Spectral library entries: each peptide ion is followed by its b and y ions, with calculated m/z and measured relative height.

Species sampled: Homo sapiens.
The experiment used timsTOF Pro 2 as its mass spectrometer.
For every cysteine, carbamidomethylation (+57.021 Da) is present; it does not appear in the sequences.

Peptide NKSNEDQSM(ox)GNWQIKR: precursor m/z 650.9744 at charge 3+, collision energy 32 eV
<pre>
243.145 Th, 72.1 "b2"
330.177 Th, 46.1 "b3"
416.298 Th, 25.0 "y3"
451.254 Th, 100.0 "y7++"
524.771 Th, 34.6 "y8++"
544.357 Th, 48.1 "y4"
568.287 Th, 10.6 "y9++"
573.263 Th, 26.0 "b5"
688.290 Th, 22.1 "b6"
689.830 Th, 19.2 "y11++"
730.436 Th, 23.1 "y5"
754.352 Th, 59.6 "y12++"
844.479 Th, 9.6 "y6"
854.889 Th, 51.0 "y14++"
901.500 Th, 33.6 "y7"
918.937 Th, 53.9 "y15++"
1048.536 Th, 24.0 "y8"
1107.437 Th, 22.1 "b10"
1135.568 Th, 24.0 "y9"
</pre>

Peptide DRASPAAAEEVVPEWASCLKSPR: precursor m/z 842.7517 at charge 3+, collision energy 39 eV
<pre>
272.172 Th, 41.6 "y2"
359.204 Th, 15.1 "y3"
370.688 Th, 40.4 "b8++"
424.226 Th, 14.5 "y7++"
430.204 Th, 13.9 "b4"
435.209 Th, 48.8 "b9++"
487.299 Th, 22.3 "y4"
499.731 Th, 43.4 "b10++"
549.265 Th, 100.0 "b11++"
552.785 Th, 25.3 "y9++"
598.294 Th, 29.5 "b6"
598.799 Th, 24.7 "b12++"
665.832 Th, 63.9 "y11++"
669.331 Th, 28.9 "b7"
715.366 Th, 27.7 "y12++"
740.369 Th, 30.7 "b8"
760.413 Th, 46.4 "y6"
764.901 Th, 6.6 "y13++"
829.422 Th, 22.3 "y14++"
847.445 Th, 28.3 "y7"
869.411 Th, 24.1 "b9"
893.943 Th, 7.2 "y15++"
918.483 Th, 13.9 "y8"
998.454 Th, 36.1 "b10"
1097.522 Th, 13.9 "b11"
1104.562 Th, 27.1 "y9"
1196.591 Th, 32.5 "b12"
1330.657 Th, 22.3 "y11"
1422.686 Th, 22.3 "b14"
1429.726 Th, 6.0 "y12"
1608.765 Th, 16.9 "b15"
</pre>

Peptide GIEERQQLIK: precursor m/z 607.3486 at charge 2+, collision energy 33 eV
<pre>
373.281 Th, 88.2 "y3"
501.340 Th, 76.5 "y4"
713.358 Th, 70.6 "b6"
841.416 Th, 100.0 "b7"
914.542 Th, 29.4 "y7"
954.500 Th, 79.4 "b8"
1043.584 Th, 64.7 "y8"
1067.584 Th, 70.6 "b9"
</pre>

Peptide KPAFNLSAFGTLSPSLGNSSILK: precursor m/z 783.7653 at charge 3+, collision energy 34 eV
<pre>
297.192 Th, 24.0 "b3"
444.261 Th, 20.2 "b4"
459.766 Th, 34.6 "y9++"
460.313 Th, 41.4 "y4"
488.766 Th, 79.8 "b9++"
508.293 Th, 100.0 "y10++"
551.809 Th, 64.4 "y11++"
567.801 Th, 59.6 "b11++"
624.343 Th, 9.6 "b12++"
658.875 Th, 42.3 "y13++"
661.388 Th, 26.9 "y6"
667.859 Th, 31.7 "b13++"
671.388 Th, 9.6 "b6"
716.385 Th, 22.1 "b14++"
718.409 Th, 32.7 "y7"
758.420 Th, 10.6 "b7"
829.457 Th, 10.6 "b8"
831.493 Th, 10.6 "y8"
918.525 Th, 10.6 "y9"
945.491 Th, 20.2 "b19++"
976.525 Th, 37.5 "b9"
1015.578 Th, 72.1 "y10"
1033.547 Th, 51.0 "b10"
1102.610 Th, 47.1 "y11"
1134.594 Th, 20.2 "b11"
1215.694 Th, 49.0 "y12"
1247.678 Th, 9.6 "b12"
1334.710 Th, 25.0 "b13"
</pre>

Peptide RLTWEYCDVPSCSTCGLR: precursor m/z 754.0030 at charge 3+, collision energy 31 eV
<pre>
345.224 Th, 23.4 "y3"
371.240 Th, 12.4 "b3"
425.216 Th, 16.7 "b6++"
470.702 Th, 11.5 "y8++"
505.232 Th, 25.4 "b7++"
505.255 Th, 10.0 "y4"
519.229 Th, 100.0 "y9++"
557.319 Th, 18.2 "b4"
562.745 Th, 24.4 "b8++"
568.763 Th, 22.0 "y10++"
606.303 Th, 18.2 "y5"
612.279 Th, 27.8 "b9++"
686.362 Th, 24.4 "b5"
693.335 Th, 18.2 "y6"
706.292 Th, 14.8 "y12++"
849.425 Th, 13.4 "b6"
853.365 Th, 5.7 "y7"
940.398 Th, 43.5 "y8"
945.384 Th, 21.1 "y15++"
1009.456 Th, 4.8 "b7"
1037.450 Th, 47.9 "y9"
1124.483 Th, 20.1 "b8"
1136.519 Th, 11.5 "y10"
1223.551 Th, 38.3 "b9"
1251.546 Th, 11.5 "y11"
1407.636 Th, 5.3 "b11"
1411.576 Th, 5.7 "y12"
</pre>

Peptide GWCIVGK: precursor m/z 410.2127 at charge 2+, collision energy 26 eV
<pre>
204.134 Th, 40.3 "y2"
244.108 Th, 100.0 "b2"
303.203 Th, 91.1 "y3"
404.139 Th, 16.4 "b3"
416.287 Th, 56.7 "y4"
576.317 Th, 79.1 "y5"
</pre>

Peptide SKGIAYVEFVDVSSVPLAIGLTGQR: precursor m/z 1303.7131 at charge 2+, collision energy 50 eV
<pre>
461.247 Th, 50.7 "y4"
719.409 Th, 14.9 "b7"
995.520 Th, 100.0 "b9"
1025.610 Th, 34.3 "y10"
1124.679 Th, 61.2 "y11"
</pre>

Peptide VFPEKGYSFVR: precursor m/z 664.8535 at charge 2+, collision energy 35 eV
<pre>
671.351 Th, 33.7 "y5"
728.373 Th, 11.6 "y6"
856.468 Th, 31.4 "y7"
908.451 Th, 41.9 "b8"
985.510 Th, 12.8 "y8"
1082.563 Th, 100.0 "y9"
</pre>

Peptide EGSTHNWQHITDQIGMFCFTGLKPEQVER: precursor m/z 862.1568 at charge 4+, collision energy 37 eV
<pre>
304.162 Th, 61.3 "y2"
379.196 Th, 11.8 "y6++"
443.243 Th, 57.0 "y7++"
499.785 Th, 33.3 "y8++"
512.210 Th, 32.3 "b5"
531.289 Th, 11.8 "y4"
539.228 Th, 100.0 "b9++"
578.820 Th, 39.8 "y10++"
595.771 Th, 61.3 "b10++"
626.253 Th, 12.9 "b6"
646.294 Th, 30.1 "b11++"
703.808 Th, 11.8 "b12++"
732.369 Th, 54.8 "y12++"
757.384 Th, 51.6 "y6"
767.837 Th, 26.9 "b13++"
805.903 Th, 34.4 "y13++"
812.332 Th, 23.7 "b7"
824.379 Th, 24.7 "b14++"
871.424 Th, 30.1 "y14++"
885.479 Th, 10.8 "y7"
899.934 Th, 59.1 "y15++"
918.410 Th, 25.8 "b16++"
940.391 Th, 37.6 "b8"
956.476 Th, 11.8 "y16++"
1020.506 Th, 28.0 "y17++"
1055.584 Th, 55.9 "y9"
1071.960 Th, 66.7 "b18++"
1077.450 Th, 82.8 "b9"
1078.019 Th, 35.5 "y18++"
1128.543 Th, 25.8 "y19++"
1185.085 Th, 32.3 "y20++"
1190.534 Th, 10.8 "b10"
1224.528 Th, 30.1 "b21++"
1253.615 Th, 53.8 "y21++"
1281.070 Th, 11.8 "b22++"
1406.608 Th, 11.8 "b12"
</pre>